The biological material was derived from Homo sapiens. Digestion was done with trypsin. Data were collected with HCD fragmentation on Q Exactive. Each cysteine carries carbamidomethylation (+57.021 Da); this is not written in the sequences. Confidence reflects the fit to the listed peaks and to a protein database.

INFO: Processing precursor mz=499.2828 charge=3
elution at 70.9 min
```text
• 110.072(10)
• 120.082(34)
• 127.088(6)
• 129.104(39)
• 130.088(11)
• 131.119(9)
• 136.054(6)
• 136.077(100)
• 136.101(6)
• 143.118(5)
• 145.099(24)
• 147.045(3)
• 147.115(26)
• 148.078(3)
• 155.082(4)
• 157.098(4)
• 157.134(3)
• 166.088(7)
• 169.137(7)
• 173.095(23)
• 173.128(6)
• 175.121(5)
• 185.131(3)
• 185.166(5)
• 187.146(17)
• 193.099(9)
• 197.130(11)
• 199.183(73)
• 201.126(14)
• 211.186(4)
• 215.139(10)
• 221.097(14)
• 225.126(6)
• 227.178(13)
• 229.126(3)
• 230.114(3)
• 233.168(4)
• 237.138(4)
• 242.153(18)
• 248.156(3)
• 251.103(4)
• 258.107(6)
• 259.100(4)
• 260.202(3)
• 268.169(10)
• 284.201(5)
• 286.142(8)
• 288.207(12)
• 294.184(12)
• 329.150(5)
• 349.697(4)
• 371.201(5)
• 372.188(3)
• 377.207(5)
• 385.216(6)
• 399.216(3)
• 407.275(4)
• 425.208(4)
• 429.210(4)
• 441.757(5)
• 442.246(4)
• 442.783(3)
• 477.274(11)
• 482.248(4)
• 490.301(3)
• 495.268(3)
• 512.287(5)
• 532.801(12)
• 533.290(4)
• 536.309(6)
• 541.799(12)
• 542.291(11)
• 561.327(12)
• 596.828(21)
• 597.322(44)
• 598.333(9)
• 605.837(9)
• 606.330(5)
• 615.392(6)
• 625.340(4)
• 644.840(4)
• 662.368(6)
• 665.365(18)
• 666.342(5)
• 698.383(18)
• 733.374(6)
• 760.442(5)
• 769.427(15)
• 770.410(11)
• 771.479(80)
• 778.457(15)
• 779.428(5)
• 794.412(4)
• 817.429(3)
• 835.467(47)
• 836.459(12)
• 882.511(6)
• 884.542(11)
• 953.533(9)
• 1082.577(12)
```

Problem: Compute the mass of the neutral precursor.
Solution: 1494.827 Da. Working: subtract the proton mass 1.00728 from the m/z, then multiply by 3.

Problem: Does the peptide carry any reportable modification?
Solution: None.

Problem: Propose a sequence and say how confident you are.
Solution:
* ATLQEALAHALTEK: 99%

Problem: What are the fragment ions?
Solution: 110.07 (Imm-H), 129.10 (y1-H2O), 130.09 (y1-NH3), 145.10 (a2), 147.12 (y1), 155.08 (b2-H2O), 173.10 (b2), 237.14 (y4-NH3++), 268.17 (b3-H2O), 329.15 (internal-QEA), 349.70 (y6++), 377.21 (y3), 385.22 (y7++), 441.76 (y8++), 477.27 (y9++), 495.27 (b10-NH3++), 532.80 (y10-H2O++), 533.29 (y10-NH3++), 541.80 (y10++), 561.33 (y5), 596.83 (y11-H2O++), 597.32 (y11-NH3++), 605.84 (y11++), 662.37 (y12++), 666.34 (b13-H2O++), 698.38 (y6), 769.43 (y7), 882.51 (y8), 953.53 (y9), 1082.58 (y10)